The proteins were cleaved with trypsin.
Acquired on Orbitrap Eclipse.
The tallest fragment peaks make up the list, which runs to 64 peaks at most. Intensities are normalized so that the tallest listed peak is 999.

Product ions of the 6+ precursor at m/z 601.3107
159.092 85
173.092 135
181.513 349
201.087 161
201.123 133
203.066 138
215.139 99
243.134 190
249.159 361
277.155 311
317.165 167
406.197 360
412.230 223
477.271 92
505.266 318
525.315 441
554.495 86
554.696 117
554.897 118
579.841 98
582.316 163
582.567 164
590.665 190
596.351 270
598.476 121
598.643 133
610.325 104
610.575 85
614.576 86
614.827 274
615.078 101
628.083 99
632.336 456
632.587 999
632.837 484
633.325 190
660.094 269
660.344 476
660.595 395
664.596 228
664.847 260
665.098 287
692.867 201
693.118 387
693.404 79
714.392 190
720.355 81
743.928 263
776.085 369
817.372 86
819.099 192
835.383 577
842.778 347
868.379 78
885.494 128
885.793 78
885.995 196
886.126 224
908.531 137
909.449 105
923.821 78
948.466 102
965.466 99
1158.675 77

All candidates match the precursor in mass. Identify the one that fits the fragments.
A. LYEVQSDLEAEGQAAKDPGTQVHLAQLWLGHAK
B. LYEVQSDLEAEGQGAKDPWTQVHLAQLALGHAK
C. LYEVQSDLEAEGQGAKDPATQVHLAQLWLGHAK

Answer: B
The number of matched b and y ions is 14 for A, 23 for B and 16 for C.

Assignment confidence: 99%
Fragment matches: [(159.092, "imm. W"), (173.092, "EA-CO internal"), (201.087, "EA internal"), (201.123, "y2-NH3"), (203.066, "SD internal"), (215.139, "LE-CO internal"), (243.134, "LE internal"), (249.159, "a2"), (277.155, "b2"), (406.197, "b3"), (412.230, "y4"), (477.271, "a4"), (505.266, "b4"), (525.315, "y5"), (579.841, "y11^2+"), (590.665, "y16^3+"), (596.351, "y6"), (598.476, "prec-NH3^6+"), (598.643, "prec-NH3^6+ 13C"), (633.325, "b5"), (693.404, "y13^2+"), (714.392, "y20^3+"), (720.355, "b6"), (743.928, "y14^2+"), (776.085, "y22^3+"), (817.372, "b7-H2O"), (819.099, "y23^3+"), (835.383, "b7"), (842.778, "y24^3+"), (885.494, "y16^2+"), (885.793, "y25^3+"), (885.995, "y16^2+ 13C"), (886.126, "y25^3+ 13C"), (908.531, "y9"), (948.466, "b8"), (965.466, "b26^3+"), (1158.675, "y11")]